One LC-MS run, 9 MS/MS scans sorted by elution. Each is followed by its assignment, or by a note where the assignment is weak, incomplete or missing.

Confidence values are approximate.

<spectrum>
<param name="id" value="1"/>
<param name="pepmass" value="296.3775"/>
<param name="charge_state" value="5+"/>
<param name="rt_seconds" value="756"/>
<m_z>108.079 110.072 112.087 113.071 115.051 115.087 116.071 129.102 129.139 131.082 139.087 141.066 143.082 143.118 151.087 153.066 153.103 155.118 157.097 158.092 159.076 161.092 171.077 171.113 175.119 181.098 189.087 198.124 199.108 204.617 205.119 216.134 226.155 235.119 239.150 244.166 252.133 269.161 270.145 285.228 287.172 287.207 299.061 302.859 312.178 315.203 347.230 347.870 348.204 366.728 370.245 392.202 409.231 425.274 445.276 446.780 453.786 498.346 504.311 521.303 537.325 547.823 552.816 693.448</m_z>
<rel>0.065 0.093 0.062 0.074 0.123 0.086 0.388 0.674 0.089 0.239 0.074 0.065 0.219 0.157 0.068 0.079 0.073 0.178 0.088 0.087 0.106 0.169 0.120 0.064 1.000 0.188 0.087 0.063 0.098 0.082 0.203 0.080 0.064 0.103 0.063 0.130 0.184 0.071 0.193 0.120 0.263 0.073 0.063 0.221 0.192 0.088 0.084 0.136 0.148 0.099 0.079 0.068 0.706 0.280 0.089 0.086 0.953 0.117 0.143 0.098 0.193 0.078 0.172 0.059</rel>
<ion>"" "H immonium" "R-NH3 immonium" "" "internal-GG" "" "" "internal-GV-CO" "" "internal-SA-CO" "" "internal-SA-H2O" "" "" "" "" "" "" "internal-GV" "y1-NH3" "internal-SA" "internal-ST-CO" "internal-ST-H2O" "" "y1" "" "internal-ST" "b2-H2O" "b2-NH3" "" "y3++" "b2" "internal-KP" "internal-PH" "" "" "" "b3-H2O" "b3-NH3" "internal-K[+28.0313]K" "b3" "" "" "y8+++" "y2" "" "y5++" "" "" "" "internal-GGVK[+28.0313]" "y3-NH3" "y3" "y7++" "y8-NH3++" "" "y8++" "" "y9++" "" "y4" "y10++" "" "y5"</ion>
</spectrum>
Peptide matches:
  KSAPSTGGVK[+28.0313]KPHR [80%]
  KSAPSTGGVKK[+28.0313]PHR [10%]

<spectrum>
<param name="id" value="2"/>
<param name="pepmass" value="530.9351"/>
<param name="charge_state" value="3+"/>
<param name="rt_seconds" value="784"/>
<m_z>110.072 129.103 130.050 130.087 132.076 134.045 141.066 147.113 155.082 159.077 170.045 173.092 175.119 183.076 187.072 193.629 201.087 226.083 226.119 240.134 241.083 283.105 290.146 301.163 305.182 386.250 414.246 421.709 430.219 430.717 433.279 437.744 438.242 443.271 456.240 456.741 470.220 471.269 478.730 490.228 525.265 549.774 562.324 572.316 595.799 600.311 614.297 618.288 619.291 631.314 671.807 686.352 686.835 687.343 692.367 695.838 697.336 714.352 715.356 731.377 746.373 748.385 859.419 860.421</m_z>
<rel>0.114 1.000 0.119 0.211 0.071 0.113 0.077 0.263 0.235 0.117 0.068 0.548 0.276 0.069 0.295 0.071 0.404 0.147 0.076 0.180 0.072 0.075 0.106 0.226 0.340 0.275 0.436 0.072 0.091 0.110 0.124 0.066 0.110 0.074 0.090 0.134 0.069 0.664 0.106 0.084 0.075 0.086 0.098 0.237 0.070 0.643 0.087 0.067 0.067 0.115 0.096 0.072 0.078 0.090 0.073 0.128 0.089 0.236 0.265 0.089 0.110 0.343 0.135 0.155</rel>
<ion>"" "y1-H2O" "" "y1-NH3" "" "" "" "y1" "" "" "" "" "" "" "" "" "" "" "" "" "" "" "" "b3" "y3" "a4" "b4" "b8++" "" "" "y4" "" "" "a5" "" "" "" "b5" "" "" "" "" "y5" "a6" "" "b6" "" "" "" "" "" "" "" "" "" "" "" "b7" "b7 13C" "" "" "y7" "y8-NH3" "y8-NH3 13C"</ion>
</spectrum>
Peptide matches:
  RGSIGENQGEEKGTK isolated at M+1 [99%]

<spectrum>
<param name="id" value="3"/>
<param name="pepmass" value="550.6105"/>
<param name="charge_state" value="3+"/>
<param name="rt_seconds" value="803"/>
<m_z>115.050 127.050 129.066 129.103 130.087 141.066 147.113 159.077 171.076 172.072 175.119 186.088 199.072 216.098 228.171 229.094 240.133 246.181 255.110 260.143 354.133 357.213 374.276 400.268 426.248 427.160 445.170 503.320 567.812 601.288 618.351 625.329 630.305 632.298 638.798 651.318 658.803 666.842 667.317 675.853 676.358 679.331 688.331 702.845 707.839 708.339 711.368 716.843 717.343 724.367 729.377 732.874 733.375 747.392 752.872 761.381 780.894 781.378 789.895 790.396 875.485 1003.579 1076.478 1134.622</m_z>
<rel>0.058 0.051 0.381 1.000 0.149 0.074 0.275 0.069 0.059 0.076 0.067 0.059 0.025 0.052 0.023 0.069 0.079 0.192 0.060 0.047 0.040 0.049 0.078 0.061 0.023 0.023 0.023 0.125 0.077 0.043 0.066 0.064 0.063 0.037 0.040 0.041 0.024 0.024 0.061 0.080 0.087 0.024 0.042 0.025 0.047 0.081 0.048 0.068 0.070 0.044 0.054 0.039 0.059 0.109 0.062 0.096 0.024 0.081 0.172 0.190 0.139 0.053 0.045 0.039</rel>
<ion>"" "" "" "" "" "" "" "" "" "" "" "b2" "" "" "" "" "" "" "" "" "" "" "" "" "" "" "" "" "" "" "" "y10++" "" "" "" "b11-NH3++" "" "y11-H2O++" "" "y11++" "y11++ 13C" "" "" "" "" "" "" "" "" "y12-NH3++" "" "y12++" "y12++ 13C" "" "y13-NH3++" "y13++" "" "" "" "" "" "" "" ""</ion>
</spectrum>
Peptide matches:
  QGNTKQ[+0.9840]RIDEFEAL [50%]
  NTTC[+57.0215]QDLQIEVTVK isolated at M+1 [20%]
  none of these [30%]

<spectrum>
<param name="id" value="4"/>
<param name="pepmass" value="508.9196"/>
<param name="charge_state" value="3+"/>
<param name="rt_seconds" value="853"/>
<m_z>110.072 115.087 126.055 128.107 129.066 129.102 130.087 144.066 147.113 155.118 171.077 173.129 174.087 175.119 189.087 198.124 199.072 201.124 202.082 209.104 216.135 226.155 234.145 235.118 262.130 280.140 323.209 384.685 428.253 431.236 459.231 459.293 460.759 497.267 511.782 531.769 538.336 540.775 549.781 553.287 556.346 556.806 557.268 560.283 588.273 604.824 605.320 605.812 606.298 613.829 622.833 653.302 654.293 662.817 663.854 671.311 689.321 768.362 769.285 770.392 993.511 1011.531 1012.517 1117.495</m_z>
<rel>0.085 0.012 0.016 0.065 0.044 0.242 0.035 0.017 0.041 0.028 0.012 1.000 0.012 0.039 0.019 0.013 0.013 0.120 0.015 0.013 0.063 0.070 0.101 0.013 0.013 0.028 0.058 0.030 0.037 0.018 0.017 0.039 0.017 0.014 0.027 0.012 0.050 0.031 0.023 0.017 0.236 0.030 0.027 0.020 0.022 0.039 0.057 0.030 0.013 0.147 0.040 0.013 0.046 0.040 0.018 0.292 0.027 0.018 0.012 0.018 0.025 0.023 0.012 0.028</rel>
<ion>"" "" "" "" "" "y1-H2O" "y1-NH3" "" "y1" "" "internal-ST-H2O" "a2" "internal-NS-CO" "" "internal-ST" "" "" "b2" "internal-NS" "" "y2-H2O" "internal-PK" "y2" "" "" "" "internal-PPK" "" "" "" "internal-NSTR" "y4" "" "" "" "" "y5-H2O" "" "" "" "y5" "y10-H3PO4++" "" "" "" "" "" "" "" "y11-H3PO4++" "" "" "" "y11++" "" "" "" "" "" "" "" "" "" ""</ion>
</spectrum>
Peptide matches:
  TVNSTRET[+79.9663]PPKSK [70%]
  TVNST[+79.9663]RETPPKSK [10%]
  TVNS[+79.9663]TRETPPKSK [10%]

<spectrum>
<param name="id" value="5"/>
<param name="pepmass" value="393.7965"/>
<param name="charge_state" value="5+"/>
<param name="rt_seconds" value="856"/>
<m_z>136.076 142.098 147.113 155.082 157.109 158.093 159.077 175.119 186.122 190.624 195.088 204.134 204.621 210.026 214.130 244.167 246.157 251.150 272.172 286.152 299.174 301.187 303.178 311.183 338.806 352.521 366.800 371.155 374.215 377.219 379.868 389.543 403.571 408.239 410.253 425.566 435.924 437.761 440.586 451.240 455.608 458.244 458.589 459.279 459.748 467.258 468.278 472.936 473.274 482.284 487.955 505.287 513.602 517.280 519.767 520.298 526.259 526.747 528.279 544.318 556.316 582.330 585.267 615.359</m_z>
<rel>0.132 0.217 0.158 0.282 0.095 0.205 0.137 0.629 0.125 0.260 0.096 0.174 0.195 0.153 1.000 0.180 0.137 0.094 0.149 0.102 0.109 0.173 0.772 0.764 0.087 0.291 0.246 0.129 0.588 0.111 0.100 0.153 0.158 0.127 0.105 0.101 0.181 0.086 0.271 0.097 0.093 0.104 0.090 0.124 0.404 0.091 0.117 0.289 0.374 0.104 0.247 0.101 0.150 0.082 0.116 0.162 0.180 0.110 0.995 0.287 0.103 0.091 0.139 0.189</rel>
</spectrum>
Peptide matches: no peptide assigned

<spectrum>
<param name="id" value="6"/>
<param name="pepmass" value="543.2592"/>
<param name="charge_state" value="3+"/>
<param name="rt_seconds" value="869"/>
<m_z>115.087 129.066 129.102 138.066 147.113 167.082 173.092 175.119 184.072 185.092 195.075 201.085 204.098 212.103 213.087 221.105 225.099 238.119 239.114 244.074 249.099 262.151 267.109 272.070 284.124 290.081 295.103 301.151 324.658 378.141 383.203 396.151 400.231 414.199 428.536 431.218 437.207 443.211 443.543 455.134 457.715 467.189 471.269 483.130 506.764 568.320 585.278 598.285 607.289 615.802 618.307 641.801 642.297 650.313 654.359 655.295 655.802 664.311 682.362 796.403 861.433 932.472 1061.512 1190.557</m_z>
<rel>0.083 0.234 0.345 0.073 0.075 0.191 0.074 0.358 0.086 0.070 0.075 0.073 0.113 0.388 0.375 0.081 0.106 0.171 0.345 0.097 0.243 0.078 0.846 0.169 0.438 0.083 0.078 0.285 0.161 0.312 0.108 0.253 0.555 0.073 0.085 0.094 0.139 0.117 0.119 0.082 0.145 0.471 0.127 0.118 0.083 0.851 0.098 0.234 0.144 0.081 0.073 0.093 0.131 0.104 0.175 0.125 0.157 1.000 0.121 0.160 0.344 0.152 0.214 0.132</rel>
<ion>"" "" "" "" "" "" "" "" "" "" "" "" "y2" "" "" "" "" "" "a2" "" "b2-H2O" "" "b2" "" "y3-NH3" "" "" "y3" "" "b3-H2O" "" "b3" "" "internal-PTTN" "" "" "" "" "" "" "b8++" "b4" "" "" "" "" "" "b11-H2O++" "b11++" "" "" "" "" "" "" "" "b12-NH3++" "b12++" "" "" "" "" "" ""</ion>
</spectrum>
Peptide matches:
  HEEAPGHRPTTNPNA [99%]

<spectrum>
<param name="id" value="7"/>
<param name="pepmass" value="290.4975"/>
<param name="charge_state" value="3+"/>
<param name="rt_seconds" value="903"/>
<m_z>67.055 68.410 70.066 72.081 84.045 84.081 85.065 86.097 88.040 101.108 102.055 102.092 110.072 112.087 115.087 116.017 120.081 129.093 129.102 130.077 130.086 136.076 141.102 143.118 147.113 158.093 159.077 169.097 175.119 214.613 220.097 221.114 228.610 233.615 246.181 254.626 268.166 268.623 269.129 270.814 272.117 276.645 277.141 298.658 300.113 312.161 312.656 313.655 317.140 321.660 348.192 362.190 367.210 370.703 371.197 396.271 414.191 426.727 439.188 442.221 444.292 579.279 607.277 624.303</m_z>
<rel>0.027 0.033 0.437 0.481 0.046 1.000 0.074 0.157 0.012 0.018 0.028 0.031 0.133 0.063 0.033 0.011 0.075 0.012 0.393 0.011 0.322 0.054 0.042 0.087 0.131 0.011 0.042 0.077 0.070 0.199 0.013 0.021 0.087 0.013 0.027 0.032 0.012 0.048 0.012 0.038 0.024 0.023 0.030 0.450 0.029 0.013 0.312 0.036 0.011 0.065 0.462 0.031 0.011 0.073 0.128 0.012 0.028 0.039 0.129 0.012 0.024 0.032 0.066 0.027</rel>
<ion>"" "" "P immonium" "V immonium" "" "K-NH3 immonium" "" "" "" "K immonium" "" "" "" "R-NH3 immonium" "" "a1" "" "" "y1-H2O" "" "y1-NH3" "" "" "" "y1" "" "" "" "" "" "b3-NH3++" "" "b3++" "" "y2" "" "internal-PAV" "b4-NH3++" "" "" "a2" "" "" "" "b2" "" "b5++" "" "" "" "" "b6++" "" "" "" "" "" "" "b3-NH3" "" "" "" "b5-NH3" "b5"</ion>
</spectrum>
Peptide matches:
  C[+39.9949]RRPAVK [75%]
  none of these [25%]

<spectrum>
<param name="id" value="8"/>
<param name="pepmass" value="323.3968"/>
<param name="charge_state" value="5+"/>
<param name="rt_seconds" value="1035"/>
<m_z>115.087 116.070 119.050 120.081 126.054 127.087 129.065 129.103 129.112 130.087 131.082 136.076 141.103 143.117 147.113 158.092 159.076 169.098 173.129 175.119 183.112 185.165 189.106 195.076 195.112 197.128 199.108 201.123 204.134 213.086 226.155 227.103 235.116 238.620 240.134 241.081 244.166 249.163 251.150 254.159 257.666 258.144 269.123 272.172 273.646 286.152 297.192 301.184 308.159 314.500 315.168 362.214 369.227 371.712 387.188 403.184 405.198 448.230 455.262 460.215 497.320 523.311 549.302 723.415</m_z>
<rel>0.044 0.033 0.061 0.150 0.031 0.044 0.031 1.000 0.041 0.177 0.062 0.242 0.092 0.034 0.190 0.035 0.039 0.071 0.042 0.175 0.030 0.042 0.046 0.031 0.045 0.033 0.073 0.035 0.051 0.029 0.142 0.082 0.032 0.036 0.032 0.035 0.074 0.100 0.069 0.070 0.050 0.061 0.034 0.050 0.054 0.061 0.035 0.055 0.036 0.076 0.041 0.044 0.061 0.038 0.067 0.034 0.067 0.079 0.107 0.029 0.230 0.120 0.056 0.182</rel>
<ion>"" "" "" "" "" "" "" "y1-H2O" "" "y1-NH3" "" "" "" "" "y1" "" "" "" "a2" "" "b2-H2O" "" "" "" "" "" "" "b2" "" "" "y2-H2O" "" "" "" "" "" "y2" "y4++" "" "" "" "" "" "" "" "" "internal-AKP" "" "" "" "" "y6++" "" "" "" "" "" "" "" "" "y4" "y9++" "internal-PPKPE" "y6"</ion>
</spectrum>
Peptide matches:
  LSAKPAPPKPEPRPK [75%]
  LSAKPAPPKPEPKPR [15%]

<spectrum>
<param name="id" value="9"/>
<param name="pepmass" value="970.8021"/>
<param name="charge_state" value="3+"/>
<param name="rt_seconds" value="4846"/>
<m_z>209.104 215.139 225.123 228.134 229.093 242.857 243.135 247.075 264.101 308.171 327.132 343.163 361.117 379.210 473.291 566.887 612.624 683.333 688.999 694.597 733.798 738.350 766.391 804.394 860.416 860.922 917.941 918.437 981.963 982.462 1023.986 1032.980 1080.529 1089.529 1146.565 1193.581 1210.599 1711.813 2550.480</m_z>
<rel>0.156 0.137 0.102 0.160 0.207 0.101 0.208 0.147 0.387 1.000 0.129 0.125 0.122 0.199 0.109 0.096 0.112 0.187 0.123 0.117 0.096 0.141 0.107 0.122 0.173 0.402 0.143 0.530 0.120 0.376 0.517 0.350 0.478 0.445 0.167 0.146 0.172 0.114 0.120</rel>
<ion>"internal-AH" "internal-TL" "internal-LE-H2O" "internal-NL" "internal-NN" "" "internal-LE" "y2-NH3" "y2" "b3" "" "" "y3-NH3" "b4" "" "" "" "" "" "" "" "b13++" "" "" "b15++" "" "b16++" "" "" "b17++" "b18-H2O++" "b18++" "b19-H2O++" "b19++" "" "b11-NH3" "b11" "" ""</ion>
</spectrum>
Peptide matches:
  VAHAKEENLSMHQMLDQ[+0.9840]TLLELNNM [50%]
  VAHAKEEN[+0.9840]LSMHQMLDQTLLELNNM [15%]
  VAHAKEENLSMHQMLDQTLLELNNM isolated at M+1 [10%]
  VAHAKEENLSMHQ[+0.9840]MLDQTLLELNNM [5%]
  none of these [20%]

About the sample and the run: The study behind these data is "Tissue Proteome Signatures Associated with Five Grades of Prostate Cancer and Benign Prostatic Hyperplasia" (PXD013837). Sample from Homo sapiens. Label-free proteomics profiled prostate tissues from prostate cancer patients across five Gleason-based grades relative to benign prostatic hyperplasia to find proteins that separate low and high grade disease. This deposit contains only the five benign prostatic hyperplasia tissues. Radical prostatectomy tissue in RNAlater, lysed in 6 M urea/DTT, reduced, alkylated, trypsin digested, HLB SPE desalted; nanoLC C18 reversed phase, Orbitrap positive-mode data-dependent HCD, label-free. Peptides were produced with trypsin as the protease. Setup: Q Exactive, HCD.